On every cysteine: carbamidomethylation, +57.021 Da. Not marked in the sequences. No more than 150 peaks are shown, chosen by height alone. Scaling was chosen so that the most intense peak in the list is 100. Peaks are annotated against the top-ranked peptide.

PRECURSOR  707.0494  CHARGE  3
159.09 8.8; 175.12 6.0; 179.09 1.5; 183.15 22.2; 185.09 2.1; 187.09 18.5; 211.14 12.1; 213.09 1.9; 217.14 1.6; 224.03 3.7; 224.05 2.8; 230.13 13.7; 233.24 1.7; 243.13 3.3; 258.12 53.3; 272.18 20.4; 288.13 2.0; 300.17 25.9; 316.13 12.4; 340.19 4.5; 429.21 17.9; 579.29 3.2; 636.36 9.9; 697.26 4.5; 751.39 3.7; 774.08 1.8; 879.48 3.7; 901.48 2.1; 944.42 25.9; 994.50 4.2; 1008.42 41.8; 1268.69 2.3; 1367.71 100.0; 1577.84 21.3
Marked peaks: 175.12 y1 +R, 636.36 y5, 751.39 y6 +D, 879.48 y7 +K, 994.50 y8 +D, 579.29 y9^2+ +Y, 1367.71 y11 +PL, 1577.84 y13 +PI, 300.17 b2 +IW, 429.21 b3 +E, 901.48 y15-H2O^2+, 272.18 a2, 183.15 internal LP-CO, 211.14 internal LP, 243.13 internal EL, 288.13 internal WE-CO, 316.13 internal WE, 340.19 internal ELP, 159.09 immonium W
Possible sequences:
* IWELPIPLYDKDNPLHR - 99%
Modified residues: none
Chemical formula: C100H151N25O26
Calculated mass: 2118.1262 Da
Precursor error: +0.1 ppm
Matched intensity: 62%
Backbone bonds with an ion: 10 of 16
Protein's organism: Nitrososphaera viennensis
Neutral mass: 2118.126 Da

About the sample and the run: Source species: Nitrososphaera viennensis EN76. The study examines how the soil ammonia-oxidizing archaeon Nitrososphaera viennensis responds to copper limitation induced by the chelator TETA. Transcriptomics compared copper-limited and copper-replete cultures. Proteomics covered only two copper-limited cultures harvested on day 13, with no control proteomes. The digest was prepared with trypsin. The data come from Q Exactive Plus. The software merged each recognised isotope cluster into one peak at charge 1.